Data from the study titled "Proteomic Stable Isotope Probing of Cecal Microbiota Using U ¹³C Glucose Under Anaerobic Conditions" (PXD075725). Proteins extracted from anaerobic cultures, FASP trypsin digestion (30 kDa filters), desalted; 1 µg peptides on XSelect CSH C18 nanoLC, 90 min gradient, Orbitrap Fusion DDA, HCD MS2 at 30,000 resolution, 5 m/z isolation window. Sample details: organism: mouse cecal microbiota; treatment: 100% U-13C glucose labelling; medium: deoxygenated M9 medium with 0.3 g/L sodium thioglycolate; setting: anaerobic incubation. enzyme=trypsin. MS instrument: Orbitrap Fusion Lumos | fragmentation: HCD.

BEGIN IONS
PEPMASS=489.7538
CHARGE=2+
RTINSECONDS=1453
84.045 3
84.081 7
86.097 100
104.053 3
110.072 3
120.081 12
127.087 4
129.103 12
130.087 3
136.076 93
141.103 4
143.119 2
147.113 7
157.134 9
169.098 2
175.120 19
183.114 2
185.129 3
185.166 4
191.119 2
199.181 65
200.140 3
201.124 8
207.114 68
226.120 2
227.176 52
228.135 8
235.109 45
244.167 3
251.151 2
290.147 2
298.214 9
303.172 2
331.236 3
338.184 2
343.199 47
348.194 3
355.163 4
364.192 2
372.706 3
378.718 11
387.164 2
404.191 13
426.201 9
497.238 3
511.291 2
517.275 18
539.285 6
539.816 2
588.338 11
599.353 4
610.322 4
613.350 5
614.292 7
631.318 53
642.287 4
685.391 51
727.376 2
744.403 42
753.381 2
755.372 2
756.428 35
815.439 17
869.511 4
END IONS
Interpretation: YAINLNDR
Estimated confidence: very strong
Modifications: none
Mass error: +0.0 ppm
Explained intensity: 55%
Cleavages seen: 7 of 7
Observed mass: 977.493 Da
Residues the ladder does not order: none
Identified fragments: imm L/I at 86.097, imm Y at 136.076, AI-CO internal at 157.134, y1 at 175.120, AI internal at 185.129, IN-CO internal at 200.140, a2 at 207.114, IN internal at 228.135, b2 at 235.109, y2 at 290.147, b3 at 348.194, y6-NH3 2+ at 364.192, y6 2+ at 372.706, y3-NH3 at 387.164, y3 at 404.191, y4 at 517.275, y5-NH3 at 614.292, y5 at 631.318, y6-NH3 at 727.376, y6 at 744.403, y7 at 815.439